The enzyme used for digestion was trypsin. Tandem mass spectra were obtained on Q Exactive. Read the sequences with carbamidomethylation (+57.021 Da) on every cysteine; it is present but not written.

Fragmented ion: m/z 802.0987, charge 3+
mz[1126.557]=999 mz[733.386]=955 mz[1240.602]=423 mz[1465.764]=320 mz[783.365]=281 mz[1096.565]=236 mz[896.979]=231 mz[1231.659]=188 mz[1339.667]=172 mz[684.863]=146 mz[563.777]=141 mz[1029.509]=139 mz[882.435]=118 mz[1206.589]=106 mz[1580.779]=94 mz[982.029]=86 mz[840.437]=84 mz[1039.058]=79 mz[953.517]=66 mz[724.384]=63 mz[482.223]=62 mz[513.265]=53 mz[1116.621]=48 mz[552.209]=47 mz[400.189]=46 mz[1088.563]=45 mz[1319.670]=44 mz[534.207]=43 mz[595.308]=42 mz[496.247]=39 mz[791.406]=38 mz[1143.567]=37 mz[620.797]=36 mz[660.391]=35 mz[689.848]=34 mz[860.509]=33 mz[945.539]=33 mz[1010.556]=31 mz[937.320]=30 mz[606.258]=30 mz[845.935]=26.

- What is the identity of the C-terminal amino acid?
  Lysine, symbol K.

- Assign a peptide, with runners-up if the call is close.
  - VLDNGLLVDPHDQQSISEALLK (prob. 99%)

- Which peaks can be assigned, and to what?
  482.223 b5-NH3, 595.308 b6-NH3, 660.391 y6, 684.863 y12^2+, 724.384 y13-H2O^2+, 733.386 y13^2+, 840.437 y15^2+, 860.509 y8, 896.979 y16^2+, 953.517 y17^2+, 982.029 y18^2+, 1039.058 y19^2+, 1096.565 y20^2+, 1116.621 y10, 1231.659 y11, 1465.764 y13, 1580.779 y14